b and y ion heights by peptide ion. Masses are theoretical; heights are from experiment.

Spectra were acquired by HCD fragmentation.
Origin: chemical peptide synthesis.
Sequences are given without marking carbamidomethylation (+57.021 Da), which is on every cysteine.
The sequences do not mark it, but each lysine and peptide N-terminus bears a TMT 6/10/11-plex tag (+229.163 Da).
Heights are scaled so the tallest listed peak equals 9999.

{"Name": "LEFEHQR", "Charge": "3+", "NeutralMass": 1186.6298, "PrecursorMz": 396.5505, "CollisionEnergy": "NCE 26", "ions": [[175.1190,1600,"y1"],[220.6219,4099,"y3 2+"],[303.1775,4799,"y2"],[343.2543,2700,"b1"],[358.6774,1000,"y5 2+"],[440.2365,9101,"y3"],[443.2370,1500,"b5 2+"],[472.2969,9999,"b2"],[507.2663,500,"b6 2+"],[569.2791,2800,"y4"],[619.3653,6098,"b3"],[716.3475,1100,"y5"],[748.4079,5898,"b4"],[845.3900,900,"y6"]]}

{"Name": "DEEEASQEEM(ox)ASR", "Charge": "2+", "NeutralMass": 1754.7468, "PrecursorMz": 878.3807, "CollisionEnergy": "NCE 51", "ions": [[175.1190,8398,"y1"],[262.1510,2099,"y2"],[333.1881,2700,"y3"],[345.1971,7997,"b1"],[474.2397,5698,"b2"],[603.2823,7797,"b3"],[732.3250,9999,"b4"],[803.3621,4499,"b5"],[890.3940,2099,"b6"],[1018.4526,800,"b7"],[1147.4952,400,"b8"]]}

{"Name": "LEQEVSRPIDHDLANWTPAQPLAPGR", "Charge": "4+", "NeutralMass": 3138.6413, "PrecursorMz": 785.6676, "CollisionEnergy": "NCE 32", "ions": [[175.1190,571,"y1"],[305.6872,571,"y6 2+"],[329.1932,1714,"y3"],[343.2543,571,"b1"],[400.2303,857,"y4"],[453.7614,1142,"y9 2+"],[472.2969,286,"b2"],[504.2853,571,"y10 2+"],[513.3143,571,"y5"],[536.3034,571,"b7 2+"],[550.2879,3999,"b12 3+"],[587.9826,1142,"b13 3+"],[610.3671,6855,"y6"],[611.6616,1428,"b14 3+"],[649.6760,2856,"b15 3+"],[698.8853,2285,"b10 2+"],[711.7024,857,"b16 3+"],[729.3980,571,"b4"],[738.4257,857,"y7"],[745.3849,571,"b17 3+"],[767.4148,857,"b11 2+"],[809.4628,1142,"y8"],[824.9282,1999,"b12 2+"],[881.4703,1142,"b13 2+"],[906.5156,9999,"y9"],[916.9888,1428,"b14 2+"],[974.0103,3427,"b15 2+"],[1007.5632,1999,"y10"],[1067.0499,857,"b16 2+"],[1193.6426,286,"y11"],[1307.6855,286,"y12"],[1396.7633,286,"b10"]]}

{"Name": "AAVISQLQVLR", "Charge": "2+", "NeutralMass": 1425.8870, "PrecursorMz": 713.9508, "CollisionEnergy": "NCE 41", "ions": [[175.1190,7997,"y1"],[288.2030,1300,"y2"],[301.2073,6098,"b1"],[372.2444,8598,"b2"],[387.2714,900,"y3"],[471.3128,9999,"b3"],[515.3300,1000,"y4"],[584.3969,7099,"b4"],[628.4141,900,"y5"],[671.4290,3200,"b5"],[756.4727,1000,"y6"],[799.4875,6401,"b6"],[843.5047,3100,"y7"],[912.5716,2900,"b7"],[956.5887,3401,"y8"],[1040.6301,1700,"b8"],[1055.6571,2099,"y9"],[1126.6942,3401,"y10"],[1139.6986,300,"b9"]]}

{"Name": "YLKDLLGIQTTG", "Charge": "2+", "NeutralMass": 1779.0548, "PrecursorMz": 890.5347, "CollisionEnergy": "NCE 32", "ions": [[177.0870,1023,"y2"],[278.1347,568,"y3"],[393.2336,1250,"b1"],[406.1932,1136,"y4"],[506.3176,568,"b2"],[519.2773,114,"y5"],[602.8889,4431,"b6 2+"],[631.3997,8295,"b7 2+"],[687.9417,7045,"b8 2+"],[751.9709,9999,"b9 2+"],[802.4948,4091,"b10 2+"],[853.0187,1590,"b11 2+"],[863.5755,454,"b3"],[978.6024,1590,"b4"],[1091.6865,909,"b5"],[1204.7705,1023,"b6"],[1261.7920,1136,"b7"],[1274.7517,227,"y10"],[1374.8761,909,"b8"],[1502.9347,227,"b9"]]}

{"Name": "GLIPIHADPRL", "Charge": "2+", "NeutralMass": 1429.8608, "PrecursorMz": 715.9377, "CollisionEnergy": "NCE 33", "ions": [[385.2558,9999,"y3"],[400.2757,700,"b2"],[513.3598,2099,"b3"],[650.3904,200,"b10 2+"],[723.4966,500,"b5"],[860.5555,200,"b6"],[918.5156,500,"y8"],[931.5927,100,"b7"],[1046.6196,4199,"b8"]]}

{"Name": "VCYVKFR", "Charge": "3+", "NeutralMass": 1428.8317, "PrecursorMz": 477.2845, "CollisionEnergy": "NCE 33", "ions": [[175.1190,7699,"y1"],[322.1874,800,"y2"],[329.2386,2099,"b1"],[340.2263,300,"y3 2+"],[389.7605,400,"y4 2+"],[489.2693,3899,"b2"],[551.3074,3899,"y6 2+"],[554.8331,9999,"b5 2+"],[628.3673,4199,"b6 2+"],[652.3326,2600,"b3"],[679.4453,200,"y3"],[751.4010,400,"b4"],[941.5770,200,"y5"],[1101.6077,400,"y6"]]}

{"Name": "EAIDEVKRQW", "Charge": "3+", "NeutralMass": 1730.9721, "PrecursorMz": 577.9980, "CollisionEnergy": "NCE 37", "ions": [[205.0972,1578,"y1"],[359.2128,2106,"b1"],[430.2499,3156,"b2"],[473.2952,3684,"y5 2+"],[537.8165,9999,"y6 2+"],[543.3340,3156,"b3"],[622.3685,4736,"b7 2+"],[658.3609,9999,"b4"],[687.3906,3156,"y9 2+"],[700.4191,2106,"b8 2+"],[787.4035,9999,"b5"],[886.4719,1053,"b6"],[1189.6527,1053,"y7"]]}

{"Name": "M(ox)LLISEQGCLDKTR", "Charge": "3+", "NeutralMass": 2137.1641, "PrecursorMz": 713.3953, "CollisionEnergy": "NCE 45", "ions": [[175.1190,9599,"y1"],[276.1666,2400,"y2"],[317.2159,9999,"y3 2+"],[374.7294,700,"y4 2+"],[377.2056,5097,"b1"],[431.2714,500,"y5 2+"],[490.2897,4599,"b2"],[511.2867,1000,"y6 2+"],[539.7975,1200,"y7 2+"],[603.3737,4199,"b3"],[603.8267,2500,"y8 2+"],[633.4245,8700,"y3"],[668.3480,900,"y9 2+"],[711.8641,2500,"y10 2+"],[716.4578,1200,"b4"],[748.4515,1999,"y4"],[768.4061,1300,"y11 2+"],[824.9481,1000,"y12 2+"],[861.5355,1300,"y5"],[881.4902,400,"y13 2+"],[932.5324,500,"b6"],[1021.5662,1300,"y6"],[1078.5876,5000,"y7"],[1206.6462,2500,"y8"],[1335.6888,1899,"y9"],[1422.7208,5400,"y10"],[1535.8049,1999,"y11"]]}

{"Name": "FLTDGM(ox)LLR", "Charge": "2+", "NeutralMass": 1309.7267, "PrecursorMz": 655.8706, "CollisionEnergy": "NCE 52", "ions": [[175.1190,9999,"y1"],[288.2030,1300,"y2"],[377.2386,7900,"b1"],[401.2871,1300,"y3"],[490.3227,3100,"b2"],[591.3704,1200,"b3"],[706.3973,4699,"b4"],[763.4188,4799,"b5"]]}